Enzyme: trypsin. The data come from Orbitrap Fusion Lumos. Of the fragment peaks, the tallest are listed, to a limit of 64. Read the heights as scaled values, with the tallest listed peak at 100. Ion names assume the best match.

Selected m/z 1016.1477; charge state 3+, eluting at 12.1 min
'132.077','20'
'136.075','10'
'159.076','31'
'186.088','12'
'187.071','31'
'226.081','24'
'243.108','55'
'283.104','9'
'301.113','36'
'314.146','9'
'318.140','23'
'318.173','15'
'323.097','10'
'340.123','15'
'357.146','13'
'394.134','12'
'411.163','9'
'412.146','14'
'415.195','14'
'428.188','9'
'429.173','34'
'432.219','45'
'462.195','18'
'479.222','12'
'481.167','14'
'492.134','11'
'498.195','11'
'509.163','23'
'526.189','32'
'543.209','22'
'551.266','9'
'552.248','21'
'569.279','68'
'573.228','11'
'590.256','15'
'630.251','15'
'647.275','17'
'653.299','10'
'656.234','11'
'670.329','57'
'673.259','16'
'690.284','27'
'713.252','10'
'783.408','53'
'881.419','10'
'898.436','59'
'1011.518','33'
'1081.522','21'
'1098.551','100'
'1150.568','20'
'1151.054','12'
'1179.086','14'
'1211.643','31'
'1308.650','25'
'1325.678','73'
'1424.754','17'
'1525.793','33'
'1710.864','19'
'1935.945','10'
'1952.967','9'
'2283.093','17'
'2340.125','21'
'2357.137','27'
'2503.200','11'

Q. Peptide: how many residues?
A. The peptide has 28 residues.

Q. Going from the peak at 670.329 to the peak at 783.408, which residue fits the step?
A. Observed 113.079, residue mass 113.084, matched to leucine or isoleucine (L/I).

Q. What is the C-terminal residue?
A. K = lysine.

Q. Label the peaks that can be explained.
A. 318.173 y3 +NGK | 432.219 y4 +N | 569.279 y5 +H | 670.329 y6 +T | 783.408 y7 +L | 898.436 y8 +D | 1011.518 y9 +L | 1098.551 y10 +S | 1211.643 y11 +L | 1325.678 y12 +N | 1424.754 y13 +V | 1525.793 y14 +T | 1710.864 y16 +GQ | 1952.967 y18 +NQ | 1150.568 y21(2+) +PSY | 2357.137 y22 +G | 1179.086 y22(2+) | 187.071 b2 +DA | 301.113 b3 +N | 429.173 b4 +Q | 543.209 b5 +N | 690.284 b6 +F | 415.195 y4-NH3 | 552.248 y5-NH3 | 653.299 y6-NH3 | 881.419 y8-NH3 | 1081.522 y10-NH3 | 1308.650 y12-NH3 | 1935.945 y18-NH3 | 2283.093 y21-NH3 | 2340.125 y22-NH3 | 283.104 b3-H2O | 411.163 b4-H2O | 412.146 b4-NH3 | 526.189 b5-NH3 | 673.259 b6-NH3 | 159.076 a2 | 186.088 int AN | 243.108 int NQ | 314.146 int ANQ | 428.188 int ANQN | 462.195 int PSYN | 590.256 int PSYNQ | 647.275 int PSYNQG | 136.075 Imm-Y

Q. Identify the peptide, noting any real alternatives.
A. DANQNFGPSYNQGQTVNLSLDLTHNNGK 99%

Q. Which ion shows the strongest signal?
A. Assignment for m/z 1098.551: y10, i.e. the last 10 residues (SLDLTHNNGK), charge 1+.

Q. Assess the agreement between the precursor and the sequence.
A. With a calculated m/z of 1016.1465, the error comes to +1.2 ppm.

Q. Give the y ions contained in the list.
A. y3, y4, y5, y6, y7, y8, y9, y10, y11, y12, y13, y14, y16, y18, y21 and y22.

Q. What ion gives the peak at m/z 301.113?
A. Peak at m/z 301.113, assigned b3: the first 3 residues (DAN), charge 1+.